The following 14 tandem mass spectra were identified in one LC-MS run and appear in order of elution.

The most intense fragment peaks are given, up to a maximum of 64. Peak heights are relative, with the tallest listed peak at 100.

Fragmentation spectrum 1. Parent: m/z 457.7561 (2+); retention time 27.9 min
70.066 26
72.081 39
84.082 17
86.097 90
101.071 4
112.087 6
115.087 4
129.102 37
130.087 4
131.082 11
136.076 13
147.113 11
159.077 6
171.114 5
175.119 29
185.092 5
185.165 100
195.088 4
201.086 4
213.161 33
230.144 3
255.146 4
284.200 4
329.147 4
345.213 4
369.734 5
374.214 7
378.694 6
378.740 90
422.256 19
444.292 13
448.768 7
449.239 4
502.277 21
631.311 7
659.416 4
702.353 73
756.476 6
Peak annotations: 185.165 a2 | 86.097 immonium L/I | 702.353 y6 | 72.081 immonium V | 213.161 b2 | 175.119 y1 | 502.277 y4 | 631.311 y5 | 374.214 y3 | 112.087 immonium R-NH3 | 171.114 int. VA | 284.200 b3 | 101.071 immonium Q | 449.239 parent-NH3++ | 329.147 int. AEQ | 201.086 int. AE
Top hit: LVAEQAQR
Estimated probability: 99%
Molecular formula: C38H67N13O13; Share of listed intensity explained: 59%; Precursor neutral mass: 913.498 Da; Order not fixed by the main ion series: L1-V2, A6-Q7

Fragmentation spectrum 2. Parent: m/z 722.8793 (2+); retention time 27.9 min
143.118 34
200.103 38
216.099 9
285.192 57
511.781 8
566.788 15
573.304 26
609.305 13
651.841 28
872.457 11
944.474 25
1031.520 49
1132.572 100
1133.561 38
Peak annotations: 1132.572 y11 | 1031.520 y10 | 200.103 b3 | 651.841 y13++ | 573.304 y5 | 566.788 y11++ | 872.457 b10 | 216.099 int. SQ
Top hit: AAGITSGSARPNSQK
Estimated probability: 90%
Molecular formula: C58H101N21O22; Share of listed intensity explained: 61%; Precursor neutral mass: 1443.744 Da; Order not fixed by the main ion series: S6-R10, P11-K15

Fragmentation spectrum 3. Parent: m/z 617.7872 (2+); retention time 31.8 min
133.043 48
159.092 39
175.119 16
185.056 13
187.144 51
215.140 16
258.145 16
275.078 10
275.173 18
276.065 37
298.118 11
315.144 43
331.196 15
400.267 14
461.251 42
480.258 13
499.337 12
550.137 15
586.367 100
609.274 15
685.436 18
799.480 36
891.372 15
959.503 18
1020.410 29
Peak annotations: 586.367 y5 | 133.043 a1 | 276.065 b2 | 799.480 y7 | 959.503 y8 | 685.436 y6 | 609.274 parent-NH3++ | 550.137 b4 | 400.267 y3 | 480.258 y8++ | 499.337 y4
Top hit: C[Carbamidomethyl]DC[Carbamidomethyl]NVSVRPK
Estimated probability: 99%
Molecular formula: C48H83N17O17S2; Share of listed intensity explained: 49%; Precursor neutral mass: 1233.560 Da; Order not fixed by the main ion series: C1-D2, R8-K10

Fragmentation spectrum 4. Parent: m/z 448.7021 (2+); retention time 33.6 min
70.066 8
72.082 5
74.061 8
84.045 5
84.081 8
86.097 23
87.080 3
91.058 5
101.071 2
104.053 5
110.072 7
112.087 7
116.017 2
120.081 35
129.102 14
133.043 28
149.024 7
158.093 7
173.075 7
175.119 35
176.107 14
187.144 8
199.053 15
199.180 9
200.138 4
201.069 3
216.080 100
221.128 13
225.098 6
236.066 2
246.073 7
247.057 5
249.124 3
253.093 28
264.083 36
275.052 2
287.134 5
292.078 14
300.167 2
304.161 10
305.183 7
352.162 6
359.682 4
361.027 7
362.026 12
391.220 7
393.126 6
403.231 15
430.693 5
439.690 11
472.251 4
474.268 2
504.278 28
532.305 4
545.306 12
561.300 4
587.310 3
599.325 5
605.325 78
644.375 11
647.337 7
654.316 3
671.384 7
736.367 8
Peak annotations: 605.325 y5 | 264.083 a2 | 175.119 y1 | 133.043 a1 | 504.278 y4 | 403.231 y3 | 292.078 b2 | 304.161 y2 | 736.367 y6 | 74.061 immonium T | 112.087 immonium R-NH3 | 158.093 y1-NH3 | 393.126 b3 | 104.053 immonium M | 72.082 immonium V | 84.045 immonium E-H2O | 287.134 y2-NH3 | 359.682 y6-H2O++ | 587.310 y5-H2O
Top hit: C[Carbamidomethyl]MTTVER
Estimated probability: 99%
Molecular formula: C34H61N11O13S2; Share of listed intensity explained: 40%; Precursor neutral mass: 895.390 Da; Order not fixed by the main ion series: none

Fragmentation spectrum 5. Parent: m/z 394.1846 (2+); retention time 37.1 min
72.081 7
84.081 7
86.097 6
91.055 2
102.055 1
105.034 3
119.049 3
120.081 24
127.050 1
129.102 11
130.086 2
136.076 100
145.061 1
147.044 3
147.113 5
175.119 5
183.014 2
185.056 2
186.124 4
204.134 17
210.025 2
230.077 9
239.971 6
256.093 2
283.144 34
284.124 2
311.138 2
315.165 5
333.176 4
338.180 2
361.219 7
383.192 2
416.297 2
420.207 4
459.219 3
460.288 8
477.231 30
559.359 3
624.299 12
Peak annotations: 136.076 immonium Y | 283.144 a2 | 477.231 y5 | 120.081 immonium F | 204.134 y2 | 624.299 y6 | 129.102 y1-H2O | 84.081 immonium K-NH3 | 315.165 y3-H2O | 147.113 y1 | 333.176 y3 | 420.207 y4 | 186.124 y2-H2O | 459.219 y5-H2O | 311.138 b2 | 130.086 y1-NH3 | 127.050 int. GS-H2O | 102.055 immonium E | 145.061 int. GS
Top hit: YFGSEGK
Estimated probability: 99%
Molecular formula: C36H50N8O12; Share of listed intensity explained: 78%; Precursor neutral mass: 786.355 Da; Order not fixed by the main ion series: none

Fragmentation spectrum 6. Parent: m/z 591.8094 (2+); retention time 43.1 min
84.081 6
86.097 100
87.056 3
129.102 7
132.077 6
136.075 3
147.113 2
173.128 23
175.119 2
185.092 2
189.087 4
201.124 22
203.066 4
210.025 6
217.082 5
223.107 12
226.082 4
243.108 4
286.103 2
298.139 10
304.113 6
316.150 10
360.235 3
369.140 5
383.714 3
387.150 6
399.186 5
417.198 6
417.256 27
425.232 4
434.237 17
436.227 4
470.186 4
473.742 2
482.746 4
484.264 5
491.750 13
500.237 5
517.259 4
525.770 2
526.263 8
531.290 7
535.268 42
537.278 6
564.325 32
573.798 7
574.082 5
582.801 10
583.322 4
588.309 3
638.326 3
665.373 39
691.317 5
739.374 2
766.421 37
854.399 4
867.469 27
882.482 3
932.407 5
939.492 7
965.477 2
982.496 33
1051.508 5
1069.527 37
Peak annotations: 86.097 immonium L/I | 535.268 y10++ | 665.373 y6 | 1069.527 y10 | 766.421 y7 | 982.496 y9 | 564.325 y5 | 417.256 y4 | 867.469 y8 | 173.128 a2 | 201.124 b2 | 434.237 y8++ | 491.750 y9++ | 316.150 b3 | 298.139 b3-H2O | 582.801 parent-H2O++ | 526.263 y10-H2O++ | 129.102 y1-H2O | 417.198 b4 | 304.113 int. SDT | 84.081 immonium K-NH3 | 1051.508 y10-H2O | 399.186 b4-H2O | 500.237 b5-H2O | 217.082 int. DT | 425.232 y8-H2O++ | 189.087 int. DT-CO | 203.066 int. SD | 482.746 y9-H2O++ | 383.714 y7++ | 360.235 y3 | 286.103 int. SDT-H2O | 147.113 y1 | 965.477 y9-NH3
Top hit: ISDTTTFGGRK
Estimated probability: 99%
Molecular formula: C50H83N15O18; Share of listed intensity explained: 80%; Precursor neutral mass: 1181.604 Da; Order not fixed by the main ion series: G9-R10

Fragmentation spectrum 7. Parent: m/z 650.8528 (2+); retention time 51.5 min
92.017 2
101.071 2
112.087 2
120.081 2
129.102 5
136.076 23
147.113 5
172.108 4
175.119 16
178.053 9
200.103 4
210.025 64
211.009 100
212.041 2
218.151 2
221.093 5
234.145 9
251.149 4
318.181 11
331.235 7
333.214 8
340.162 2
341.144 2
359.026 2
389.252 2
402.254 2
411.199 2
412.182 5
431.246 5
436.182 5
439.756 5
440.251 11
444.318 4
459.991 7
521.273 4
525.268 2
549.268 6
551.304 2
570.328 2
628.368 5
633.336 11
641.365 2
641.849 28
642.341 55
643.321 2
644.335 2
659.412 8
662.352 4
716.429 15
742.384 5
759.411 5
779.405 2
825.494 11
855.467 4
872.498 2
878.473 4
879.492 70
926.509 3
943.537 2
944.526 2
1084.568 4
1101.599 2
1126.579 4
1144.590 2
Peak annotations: 642.341 parent-NH3++ | 641.849 parent-H2O++ | 175.119 y1 | 759.411 y6 | 742.384 y6-NH3 | 412.182 b5-NH3 | 200.103 b2 | 1126.579 b11 | 855.467 y7-NH3 | 1084.568 y10-NH3 | 172.108 a2 | 926.509 y8-NH3 | 525.268 b6-NH3 | 943.537 y8 | 341.144 b4-NH3 | 551.304 y10++ | 101.071 a1 | 872.498 y7 | 643.321 y5-NH3 | 112.087 immonium R-NH3 | 1101.599 y10 | 411.199 b5-H2O | 402.254 y3 | 340.162 b4-H2O | 641.365 b7
Top hit: QASAAIVEEARR
Estimated probability: 99%
Molecular formula: C53H93N19O19; Share of listed intensity explained: 27%; Precursor neutral mass: 1299.691 Da; Order not fixed by the main ion series: Q1-A2, S3-A4, A10-R11

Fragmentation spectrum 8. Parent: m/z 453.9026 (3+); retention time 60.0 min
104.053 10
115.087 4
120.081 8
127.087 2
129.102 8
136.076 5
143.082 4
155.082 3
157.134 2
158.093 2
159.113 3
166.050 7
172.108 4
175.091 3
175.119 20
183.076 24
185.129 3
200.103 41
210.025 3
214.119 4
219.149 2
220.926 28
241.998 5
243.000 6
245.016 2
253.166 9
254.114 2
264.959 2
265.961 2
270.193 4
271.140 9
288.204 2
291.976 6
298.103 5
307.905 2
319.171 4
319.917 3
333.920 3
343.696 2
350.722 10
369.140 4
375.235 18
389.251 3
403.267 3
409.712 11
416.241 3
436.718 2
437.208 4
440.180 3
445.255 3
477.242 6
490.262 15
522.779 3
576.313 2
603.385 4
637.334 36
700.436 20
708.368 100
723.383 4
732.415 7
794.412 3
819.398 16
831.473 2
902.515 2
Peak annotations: 700.436 y7 | 104.053 immonium M | 350.722 y7++ | 129.102 y1-H2O | 298.103 b3-H2O | 603.385 y6 | 369.140 b4-H2O | 416.241 y8++ | 440.180 b5-H2O | 403.267 y4 | 831.473 y8 | 902.515 y9
Top hit: EDAAAAMPSIAGKK
Estimated probability: 90%
Molecular formula: C57H98N16O20S; Share of listed intensity explained: 14%; Precursor neutral mass: 1358.686 Da; Order not fixed by the main ion series: E1-A5, S9-I10, A11-K14

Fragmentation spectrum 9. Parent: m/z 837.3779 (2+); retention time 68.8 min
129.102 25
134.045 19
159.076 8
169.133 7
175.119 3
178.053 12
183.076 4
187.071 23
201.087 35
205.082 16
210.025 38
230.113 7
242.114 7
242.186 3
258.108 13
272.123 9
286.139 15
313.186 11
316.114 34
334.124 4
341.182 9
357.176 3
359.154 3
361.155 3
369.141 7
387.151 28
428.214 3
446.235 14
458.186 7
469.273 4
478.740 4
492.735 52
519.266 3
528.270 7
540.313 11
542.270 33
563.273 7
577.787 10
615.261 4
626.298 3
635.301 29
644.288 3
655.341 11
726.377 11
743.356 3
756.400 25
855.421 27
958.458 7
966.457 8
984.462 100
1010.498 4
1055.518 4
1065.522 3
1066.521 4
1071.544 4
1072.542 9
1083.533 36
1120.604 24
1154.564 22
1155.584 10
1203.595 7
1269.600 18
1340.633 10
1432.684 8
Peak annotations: 984.462 b10 | 492.735 b10++ | 1083.533 b11 | 201.087 int. AE | 316.114 y3-H2O | 542.270 b11++ | 635.301 b13++ | 387.151 y4-H2O | 855.421 b9 | 187.071 y2-H2O | 1154.564 b12 | 134.045 y1 | 1269.600 b13 | 205.082 y2 | 286.139 int. VAD | 258.108 int. ADA | 313.186 a4 | 655.341 b7 | 726.377 b8 | 540.313 b6 | 577.787 b12++ | 1340.633 b14 | 272.123 int. AEA | 341.182 b4 | 966.457 b10-H2O | 242.114 b3 | 334.124 y3 | 1066.521 b11-H2O iso1 | 469.273 b5 | 183.076 int. AE-H2O | 428.214 b9++ | 626.298 b13-H2O++ | 1065.522 b11-H2O | 357.176 int. VADA
Top hit: SGPVKADAEEVADAEAD
Estimated probability: 99%
Molecular formula: C68H108N18O31; Share of listed intensity explained: 70%; Precursor neutral mass: 1672.741 Da; Order not fixed by the main ion series: S1-P3
Another precursor seems to contribute: LKTQMLSDPNVPSSR, charge 2, m/z 836.94; its peaks: 175.119 y1 | 242.186 b2 | 446.235 y4 | 756.400 y7 | 958.458 y9 | 1071.544 y10

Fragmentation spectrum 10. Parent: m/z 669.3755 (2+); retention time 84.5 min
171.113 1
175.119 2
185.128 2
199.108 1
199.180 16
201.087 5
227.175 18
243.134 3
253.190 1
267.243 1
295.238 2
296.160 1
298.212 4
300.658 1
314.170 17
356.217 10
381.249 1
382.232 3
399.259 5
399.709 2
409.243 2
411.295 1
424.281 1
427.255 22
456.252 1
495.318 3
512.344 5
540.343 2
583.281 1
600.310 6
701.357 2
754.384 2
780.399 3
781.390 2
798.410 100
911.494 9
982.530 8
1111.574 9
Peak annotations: 798.410 y8 | 427.255 b4 | 227.175 b2 | 314.170 int. LEA | 199.180 a2 | 356.217 b3 | 911.494 y9 | 1111.574 y11 | 982.530 y10 | 600.310 y6 | 399.259 a4 | 201.087 int. EA | 512.344 a5 | 243.134 int. LE | 780.399 y8-H2O | 540.343 b5 | 399.709 y8++ | 175.119 y1 | 701.357 y7 | 781.390 y8-NH3 | 185.128 int. AL | 409.243 b4-H2O | 296.160 int. PTP | 199.108 int. PT | 300.658 y6++ | 456.252 y9++ | 583.281 y6-NH3 | 171.113 int. PT-CO
Top hit: LLEALPTPAAGER
Estimated probability: 99%
Molecular formula: C59H100N16O19; Share of listed intensity explained: 93%; Precursor neutral mass: 1336.736 Da; Order not fixed by the main ion series: P8-E12

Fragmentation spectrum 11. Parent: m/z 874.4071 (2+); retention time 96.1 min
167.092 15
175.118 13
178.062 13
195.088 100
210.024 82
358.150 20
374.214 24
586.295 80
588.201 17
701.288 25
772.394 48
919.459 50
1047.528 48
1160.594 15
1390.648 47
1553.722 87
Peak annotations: 195.088 b2 | 1553.722 y13 | 586.295 y5 | 919.459 y8 | 772.394 y7 | 1047.528 y9 | 1390.648 y12 | 701.288 b6 | 374.214 y3 | 358.150 b3 | 588.201 b5 | 167.092 a2 | 1160.594 y10 | 175.118 y1
Top hit: GHYDDLQFSVPDAQR
Estimated probability: 99%
Molecular formula: C76H110N22O26; Share of listed intensity explained: 86%; Precursor neutral mass: 1746.800 Da; Order not fixed by the main ion series: G1-H2, S9-V10, P11-D12, A13-Q14

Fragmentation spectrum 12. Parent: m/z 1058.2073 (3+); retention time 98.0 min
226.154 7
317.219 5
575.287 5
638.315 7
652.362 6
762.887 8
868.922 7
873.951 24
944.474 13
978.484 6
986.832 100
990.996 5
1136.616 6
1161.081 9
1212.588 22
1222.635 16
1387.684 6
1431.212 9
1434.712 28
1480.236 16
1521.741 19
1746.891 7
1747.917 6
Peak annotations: 986.832 y29+++ | 1434.712 y14 | 873.951 y17++ | 1521.741 y15 | 1222.635 y12 | 1431.212 y28++ | 1161.081 y22++ | 1746.891 y17 | 652.362 y6 | 990.996 y19++ | 317.219 y3
Top hit: LTPPASGEVPKDYAPKSPDSPGTLDATYGLK
Estimated probability: 90%
Molecular formula: C142H222N34O48; Share of listed intensity explained: 67%; Precursor neutral mass: 3171.600 Da; Order not fixed by the main ion series: L1-T2, P4-V9, P10-D12, Y13-A14, P15-K16, P18-D19, S20-D25, A26-Y28, G29-K31

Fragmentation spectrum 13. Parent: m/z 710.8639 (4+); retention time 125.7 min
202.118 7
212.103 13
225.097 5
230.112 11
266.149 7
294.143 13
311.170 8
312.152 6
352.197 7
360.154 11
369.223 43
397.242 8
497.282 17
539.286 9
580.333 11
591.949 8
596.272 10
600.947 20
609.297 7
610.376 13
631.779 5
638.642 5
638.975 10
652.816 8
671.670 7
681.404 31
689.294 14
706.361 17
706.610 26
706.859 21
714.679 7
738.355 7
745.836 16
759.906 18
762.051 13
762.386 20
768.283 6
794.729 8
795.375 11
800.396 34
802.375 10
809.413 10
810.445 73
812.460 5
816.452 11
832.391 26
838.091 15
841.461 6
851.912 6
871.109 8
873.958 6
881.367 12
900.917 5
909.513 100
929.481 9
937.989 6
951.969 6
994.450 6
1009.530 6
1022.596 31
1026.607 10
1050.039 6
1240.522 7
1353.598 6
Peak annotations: 909.513 y8 | 810.445 y7 | 369.223 y3 | 800.396 y21+++ | 1022.596 y9 | 681.404 y6 | 706.610 parent-NH3++++ | 832.391 b15-H2O++ | 706.859 parent-NH3++++ iso1 | 762.386 y20+++ iso1 | 759.906 y13++ | 497.282 y4 | 706.361 parent-H2O++++ | 838.091 y22+++ | 762.051 y20+++ | 212.103 b2-H2O | 230.112 b2 | 360.154 int. PFD | 580.333 y10++ | 816.452 y14++ | 596.272 b11-H2O++ | 539.286 b5-H2O | 929.481 y16-NH3++ | 871.109 y23+++ | 652.816 b12-H2O++ | 311.170 b3-H2O | 352.197 y3-NH3 | 202.118 a2 | 873.958 y15++ | 312.152 b3-NH3 | 937.989 y16++ | 1050.039 y18++ | 900.917 b16-H2O++ | 225.097 int. SH
Top hit: QTVIDGQSHQDLPFDHLVEALQPPR
Estimated probability: 99%
Molecular formula: C125H194N36O40; Share of listed intensity explained: 71%; Precursor neutral mass: 2839.426 Da; Order not fixed by the main ion series: Q1-T2, G6-Q7, S8-H9, P13-D15, A20-L21, P23-R25

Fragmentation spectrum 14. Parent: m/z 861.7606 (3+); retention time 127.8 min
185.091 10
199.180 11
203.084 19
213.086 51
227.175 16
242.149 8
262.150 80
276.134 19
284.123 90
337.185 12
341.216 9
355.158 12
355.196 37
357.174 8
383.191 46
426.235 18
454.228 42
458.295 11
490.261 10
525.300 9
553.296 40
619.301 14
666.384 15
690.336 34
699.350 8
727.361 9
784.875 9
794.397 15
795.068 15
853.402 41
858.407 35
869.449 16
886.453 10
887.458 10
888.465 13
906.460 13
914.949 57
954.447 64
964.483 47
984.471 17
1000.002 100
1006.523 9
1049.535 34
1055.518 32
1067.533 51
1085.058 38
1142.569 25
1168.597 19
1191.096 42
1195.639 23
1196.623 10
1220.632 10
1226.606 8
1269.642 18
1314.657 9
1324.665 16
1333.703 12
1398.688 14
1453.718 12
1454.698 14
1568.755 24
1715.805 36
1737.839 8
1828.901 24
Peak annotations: 1000.002 y17++ | 284.123 int. APD | 262.150 y2 | 954.447 y8 | 914.949 y15++ | 1067.533 y9 | 213.086 int. PD | 964.483 y16++ | 383.191 int. PDAV | 1191.096 y21++ | 454.228 int. PDAVA | 853.402 y7 | 553.296 int. PDAVAV | 1085.058 y19++ | 1715.805 y14 | 858.407 y14++ | 1049.535 y18++ | 690.336 y6 | 1142.569 y20++ | 1828.901 y15 | 1568.755 y13 | 1195.639 y10 | 203.084 b2 | 1324.665 y11 | 794.397 y21+++ | 619.301 y5 | 1453.718 y12 | 355.158 int. APDA | 490.261 y4 | 185.091 int. PD-CO | 784.875 y13++ | 727.361 y12++ | 341.216 int. AVAV | 357.174 int. DAVA | 242.149 int. AVA | 1226.606 y22++
Top hit: MAPDAVAVIFDEEKLTYAELDSR
Estimated probability: 99%
Molecular formula: C114H179N27O39S; Share of listed intensity explained: 75%; Precursor neutral mass: 2582.260 Da; Order not fixed by the main ion series: L20-D21, S22-R23

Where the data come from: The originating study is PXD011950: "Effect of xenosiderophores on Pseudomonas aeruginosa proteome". Species of origin: Pseudomonas aeruginosa PAO1. Experimental condition: strain: PAO1; material: cell lysate; medium: iron-starvation medium. The peptides come from proteins digested with trypsin. Note that the instrument was Q Exactive.